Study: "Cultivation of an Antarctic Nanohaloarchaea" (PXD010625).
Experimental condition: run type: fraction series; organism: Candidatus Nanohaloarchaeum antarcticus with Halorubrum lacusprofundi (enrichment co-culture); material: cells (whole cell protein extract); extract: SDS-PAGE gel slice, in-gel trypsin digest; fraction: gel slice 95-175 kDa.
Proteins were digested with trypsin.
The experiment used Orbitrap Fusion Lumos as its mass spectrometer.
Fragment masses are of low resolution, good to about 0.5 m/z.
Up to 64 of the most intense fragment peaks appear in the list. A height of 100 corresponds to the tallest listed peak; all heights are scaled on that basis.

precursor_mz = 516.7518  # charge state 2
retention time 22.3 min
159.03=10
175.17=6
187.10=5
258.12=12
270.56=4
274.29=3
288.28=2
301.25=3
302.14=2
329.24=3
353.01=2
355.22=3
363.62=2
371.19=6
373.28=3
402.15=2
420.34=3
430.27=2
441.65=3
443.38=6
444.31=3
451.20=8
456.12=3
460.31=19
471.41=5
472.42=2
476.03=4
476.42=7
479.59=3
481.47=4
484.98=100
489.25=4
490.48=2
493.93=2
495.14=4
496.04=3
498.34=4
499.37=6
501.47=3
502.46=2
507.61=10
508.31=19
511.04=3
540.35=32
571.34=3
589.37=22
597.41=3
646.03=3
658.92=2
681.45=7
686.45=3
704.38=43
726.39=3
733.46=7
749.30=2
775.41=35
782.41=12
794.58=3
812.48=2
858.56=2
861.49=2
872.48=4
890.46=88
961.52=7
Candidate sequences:
#1 AADADESVVR (prob. 0.99)
Mass error: +0.7 ppm
Share of listed intensity explained: 46%
Backbone bonds with an ion: 9 of 9
Measured neutral mass: 1031.489 Da
Assigned peaks: 175.17 [y1]; 274.29 [y2]; 373.28 [y3]; 460.31 [y4]; 589.37 [y5]; 704.38 [y6]; 775.41 [y7]; 890.46 [y8]; 961.52 [y9]; 258.12 [b3]; 329.24 [b4]; 858.56 [b9]; 443.38 [y4-NH3]; 571.34 [y5-H2O]; 686.45 [y6-H2O]; 872.48 [y8-H2O]; 301.25 [a4]; 507.61 [precursor-H2O^2+]